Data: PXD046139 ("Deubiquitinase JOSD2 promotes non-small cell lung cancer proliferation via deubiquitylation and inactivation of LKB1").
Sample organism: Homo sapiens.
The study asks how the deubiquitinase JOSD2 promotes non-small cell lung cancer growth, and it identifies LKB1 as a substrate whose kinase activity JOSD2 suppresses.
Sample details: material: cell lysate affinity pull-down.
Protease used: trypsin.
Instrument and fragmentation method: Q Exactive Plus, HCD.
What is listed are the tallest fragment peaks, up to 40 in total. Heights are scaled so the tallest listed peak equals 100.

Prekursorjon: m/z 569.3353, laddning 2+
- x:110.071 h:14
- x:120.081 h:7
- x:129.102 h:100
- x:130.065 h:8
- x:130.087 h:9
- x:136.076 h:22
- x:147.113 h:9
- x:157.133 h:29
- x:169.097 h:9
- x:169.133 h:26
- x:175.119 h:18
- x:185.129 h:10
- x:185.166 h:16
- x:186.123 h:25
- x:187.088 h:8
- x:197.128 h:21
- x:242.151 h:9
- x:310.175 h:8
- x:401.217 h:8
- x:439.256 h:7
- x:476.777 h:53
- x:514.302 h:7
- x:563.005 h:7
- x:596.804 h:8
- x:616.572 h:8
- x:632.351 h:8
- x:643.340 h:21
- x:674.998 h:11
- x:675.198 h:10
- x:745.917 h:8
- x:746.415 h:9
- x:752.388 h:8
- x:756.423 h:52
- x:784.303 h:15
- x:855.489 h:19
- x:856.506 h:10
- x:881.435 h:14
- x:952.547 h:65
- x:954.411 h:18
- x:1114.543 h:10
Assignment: GKPVLELPER
Certainty: 99%
Calculated mass: 1136.6554 Da
Precursor mass error: +0.6 ppm
Explained intensity: 39%
Bonds covered: 7 of 9
From protein: Helicase-like transcription factor (HLTF, Q14527)
Organism: Homo sapiens
Order not shown by the fragments: G1-K2, P8-E9
Fragment matches:
ion	m/z
y(8)	952.547
y(8)^2	476.777
y(6)	756.423
b(2)	186.123
y(5)	643.340
y(7)	855.489
y(1)	175.119
b(2)-NH3	169.097
y(3)	401.217
internal PVLE	439.256
y(4)	514.302